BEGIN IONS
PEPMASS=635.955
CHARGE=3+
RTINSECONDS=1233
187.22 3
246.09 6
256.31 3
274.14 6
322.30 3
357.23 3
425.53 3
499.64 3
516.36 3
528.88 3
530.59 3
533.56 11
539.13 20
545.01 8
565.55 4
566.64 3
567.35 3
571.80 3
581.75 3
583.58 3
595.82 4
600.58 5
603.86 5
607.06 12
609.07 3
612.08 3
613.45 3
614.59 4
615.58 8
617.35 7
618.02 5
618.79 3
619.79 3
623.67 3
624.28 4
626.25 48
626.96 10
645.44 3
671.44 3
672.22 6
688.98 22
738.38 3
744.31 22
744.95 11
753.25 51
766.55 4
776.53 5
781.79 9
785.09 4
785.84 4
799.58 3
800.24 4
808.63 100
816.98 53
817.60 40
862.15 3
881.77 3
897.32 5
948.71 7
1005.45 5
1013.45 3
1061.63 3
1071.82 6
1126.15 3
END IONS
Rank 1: SWQQM(+15.99)YGC(+57.02)SVATDTKK
Estimated confidence: high
PTMs: oxidation on M5 and carbamidomethylation on C8
Bond coverage: 6 of 15
Protein's organism: Anaerotignum neopropionicum
Order not shown by the fragments: S1-W2, C8-K16
Fragment matches: 274.14 (b2); 533.56 (y10²⁺); 539.13 (y14-H2O³⁺); 607.06 (y15³⁺ or y11-NH3²⁺); 615.58 (y11²⁺); 645.44 (y6-H2O); 688.98 (y12²⁺); 753.25 (y13²⁺); 816.98 (y14²⁺); 897.32 (b7)

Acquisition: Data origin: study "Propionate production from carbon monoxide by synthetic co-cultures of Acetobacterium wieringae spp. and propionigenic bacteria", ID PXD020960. Species in the dataset: Acetobacterium wieringae and Anaerotignum neopropionicum DSM 3847. Experimental condition: strain: Acetobacterium wieringae strain JM + Anaerotignum neopropionicum DSM 3847; material: cell pellet; treatment: carbon monoxide with 20 mM acetate; medium: basal medium with 1 mM formate, 0.1 g/L yeast extract, 20 mM acetate, CO/N2/CO2 (50:30:20) headspace; time: day 15; extract: SDS lysate, in-gel trypsin digest; fraction: gel slice 2. Cleaved with trypsin. Note that the data were acquired on LTQ Orbitrap with CID fragmentation. Low-resolution MS/MS; allow 0.5 m/z on fragment masses.